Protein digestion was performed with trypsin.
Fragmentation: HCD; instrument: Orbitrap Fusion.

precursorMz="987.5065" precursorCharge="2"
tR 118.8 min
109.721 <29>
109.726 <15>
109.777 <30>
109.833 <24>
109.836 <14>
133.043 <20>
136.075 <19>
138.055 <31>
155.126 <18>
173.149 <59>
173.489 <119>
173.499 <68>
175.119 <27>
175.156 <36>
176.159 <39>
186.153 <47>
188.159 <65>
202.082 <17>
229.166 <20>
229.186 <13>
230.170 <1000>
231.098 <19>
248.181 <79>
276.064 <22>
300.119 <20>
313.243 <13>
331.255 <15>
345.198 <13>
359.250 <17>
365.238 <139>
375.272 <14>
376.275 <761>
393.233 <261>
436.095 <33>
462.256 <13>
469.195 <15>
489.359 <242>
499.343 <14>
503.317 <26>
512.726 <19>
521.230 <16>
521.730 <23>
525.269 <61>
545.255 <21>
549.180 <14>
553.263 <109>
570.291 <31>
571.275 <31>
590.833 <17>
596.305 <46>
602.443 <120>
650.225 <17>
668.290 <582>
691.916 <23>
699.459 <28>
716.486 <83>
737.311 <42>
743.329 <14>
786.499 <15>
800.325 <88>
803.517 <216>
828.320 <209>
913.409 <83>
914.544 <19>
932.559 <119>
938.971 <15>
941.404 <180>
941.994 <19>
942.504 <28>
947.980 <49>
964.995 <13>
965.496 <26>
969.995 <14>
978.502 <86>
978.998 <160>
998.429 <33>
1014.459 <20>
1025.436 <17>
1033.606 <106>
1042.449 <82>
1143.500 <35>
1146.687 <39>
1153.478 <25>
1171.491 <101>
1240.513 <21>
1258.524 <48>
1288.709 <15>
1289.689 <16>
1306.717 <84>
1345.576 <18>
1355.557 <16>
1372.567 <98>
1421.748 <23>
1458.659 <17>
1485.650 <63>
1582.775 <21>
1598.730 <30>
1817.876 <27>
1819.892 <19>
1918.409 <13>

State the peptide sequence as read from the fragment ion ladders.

Precursor m/z 987.5065 at 2+ works out to 1972.998 Da neutral mass.

y ladder from the C-terminus, baseline water + proton = 19.018:
y1 376.275: +357.257 = K(+229.16)
y2 489.359: +113.084 = L/I
y3 602.443: +113.084 = L/I
y4 716.486: +114.043 = N
y5 803.517: +87.031 = S
y6 932.559: +129.042 = E
y7 1033.606: +101.047 = T
y8 1146.687: +113.081 = L/I
y9 1306.717: +160.030 = C(+57.02)
y10 1421.748: +115.031 = D
Last y ion to whole peptide (MH+): 552.26 = a gap that could be C(+57.02) + Y, after taking off the terminal +229.16

With a proton (1.007) as the starting point, the b ladder from the N-terminus reads:
b1 393.233: +392.226 = Y with the terminal +229.16
b2 553.263: +160.030 = C(+57.02)
b3 668.290: +115.027 = D
b4 828.320: +160.030 = C(+57.02)
b5 941.404: +113.084 = L/I
b6 1042.449: +101.045 = T
b7 1171.491: +129.042 = E
b8 1258.524: +87.033 = S
b9 1372.567: +114.043 = N
b10 1485.650: +113.083 = L/I
b11 1598.730: +113.080 = L/I
End of the b ladder to MH+ - H2O: 357.27 = K(+229.16)

Matched peptide: (+229.16)-YC(+57.02)DC(+57.02)LTESNLIK(+229.16). Calculated mass: 1973.000 Da. These steps cannot tell L from I.

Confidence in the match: very strong, 99%
What each peak is: 230.17 -> tag ion, 376.28 -> y1, 668.29 -> b3, 393.23 -> b1, 489.36 -> y2, 803.52 -> y5, 828.32 -> b4, 941.40 -> b5, 979.00 -> p-NH3++, 365.24 -> a1, 602.44 -> y3, 932.56 -> y6, 553.26 -> b2, 1033.61 -> y7, 1171.49 -> b7, 1372.57 -> b9, 800.33 -> a4, 978.50 -> p-H2O++, 1306.72 -> y9, 913.41 -> a5, 716.49 -> y4, 1042.45 -> b6, 1485.65 -> b10, 525.27 -> a2, 1258.52 -> b8, 1146.69 -> y8, 1143.50 -> a7, 436.10 -> int C(+57.02)DC(+57.02), 1598.73 -> b11, 699.46 -> y4-NH3, 1153.48 -> b7-H2O, 1421.75 -> y10, 276.06 -> int C(+57.02)D, 1240.51 -> b8-H2O, 1014.46 -> a6, 133.04 -> Imm-C(cam), 231.10 -> int TE, 136.08 -> Imm-Y, 914.54 -> y6-H2O, 359.25 -> y1-NH3, 202.08 -> int SN, 1289.69 -> y9-NH3, 1288.71 -> y9-H2O, 549.18 -> int C(+57.02)DC(+57.02)L